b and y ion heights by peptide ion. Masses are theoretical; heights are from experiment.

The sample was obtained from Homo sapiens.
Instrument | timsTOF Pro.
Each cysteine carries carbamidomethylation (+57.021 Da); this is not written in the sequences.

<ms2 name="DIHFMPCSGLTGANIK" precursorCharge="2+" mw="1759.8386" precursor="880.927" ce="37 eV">
<mz>260.197 366.177 374.240 502.298 513.246 603.346 644.286 860.484 901.370 988.402 1045.423 1117.567 1248.608 1259.555 1387.613 1395.676</mz>
<I>82 100 65 56 62 9 70 25 55 62 55 55 15 41 25 42</I>
<label>"y2" "b3" "y3" "y5" "b4" "y6" "b5" "y9" "b7" "b8" "b9" "y11" "y12" "b11" "b13" "y13"</label>
</ms2>

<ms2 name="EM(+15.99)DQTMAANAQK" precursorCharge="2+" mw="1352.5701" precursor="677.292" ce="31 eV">
<mz>277.085 346.208 392.112 460.251 520.171 531.289 602.326 621.218 733.366 834.414 962.472 1008.376 1077.499 1079.413 1207.472</mz>
<I>100 71 28 44 61 45 52 8 24 37 17 20 34 25 25</I>
<label>"b2" "y3" "b3" "y4" "b4" "y5" "y6" "b5" "y7" "y8" "y9" "b9" "y10" "b10" "b11"</label>
</ms2>

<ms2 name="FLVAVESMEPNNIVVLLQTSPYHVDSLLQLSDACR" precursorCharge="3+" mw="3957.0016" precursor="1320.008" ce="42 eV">
<mz>659.376 877.449 1006.491 1217.587 1428.240</mz>
<I>57 56 39 100 60</I>
<label>"b6" "b8" "b9" "b11" "y25(2+)"</label>
</ms2>

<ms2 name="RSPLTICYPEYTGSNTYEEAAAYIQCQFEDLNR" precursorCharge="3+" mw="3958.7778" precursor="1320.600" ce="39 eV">
<mz>402.246 828.440 921.442 1081.473 1131.505 1322.616 1485.679</mz>
<I>100 93 34 66 66 91 67</I>
<label>"y3" "b7" "y7" "y8" "b19(2+)" "y10" "y11"</label>
</ms2>